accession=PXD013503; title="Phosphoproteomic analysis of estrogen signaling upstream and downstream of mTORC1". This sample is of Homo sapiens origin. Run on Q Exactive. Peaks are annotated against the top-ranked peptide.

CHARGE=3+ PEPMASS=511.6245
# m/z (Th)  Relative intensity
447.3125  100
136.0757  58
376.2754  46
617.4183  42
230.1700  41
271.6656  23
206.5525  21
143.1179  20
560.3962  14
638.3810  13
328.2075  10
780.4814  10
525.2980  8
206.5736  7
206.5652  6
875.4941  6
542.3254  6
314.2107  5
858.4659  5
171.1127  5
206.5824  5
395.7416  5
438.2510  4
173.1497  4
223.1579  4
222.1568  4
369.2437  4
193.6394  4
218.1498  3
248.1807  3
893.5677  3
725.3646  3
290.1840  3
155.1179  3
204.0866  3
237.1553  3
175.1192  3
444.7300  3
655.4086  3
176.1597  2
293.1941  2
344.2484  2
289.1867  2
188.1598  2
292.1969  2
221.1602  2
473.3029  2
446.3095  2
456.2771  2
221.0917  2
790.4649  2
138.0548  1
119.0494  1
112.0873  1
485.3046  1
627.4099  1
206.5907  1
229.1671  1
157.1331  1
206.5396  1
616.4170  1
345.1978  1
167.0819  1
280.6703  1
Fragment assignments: y1 376.2754 | y2 447.3125 | y3 560.3962 | y4 617.4183 | y5 780.4814 | y6 893.5677 | b1++ 193.6394 | b2 473.3029 | b2++ 237.1553 | b2-NH3 456.2771 | b3-H3PO4 542.3254 | b3-H3PO4++ 271.6656 | b4-H3PO4 655.4086 | b4-H3PO4++ 328.2075 | b6-H3PO4 875.4941 | b6-H3PO4++ 438.2510 | GI-CO internal 143.1179 | GI internal 171.1127 | YG internal 221.0917 | imm. R-NH3 112.0873 | imm. Y 136.0757 | cleaved tag 230.1700
Proposed sequence: [TMT6plex]-RSS[Phospho]LYGIAK[TMT6plex], 99%
Formula: C60[13C]8H116N15[15N]2O20P
Calculated monoisotopic mass: 1531.8529 Da
Error: -0.8 ppm
Intensity explained: 73%
Bonds covered: 8 of 8
Taxon: Homo sapiens
Measured neutral mass: 1531.852 Da
Residues the ladder does not order: none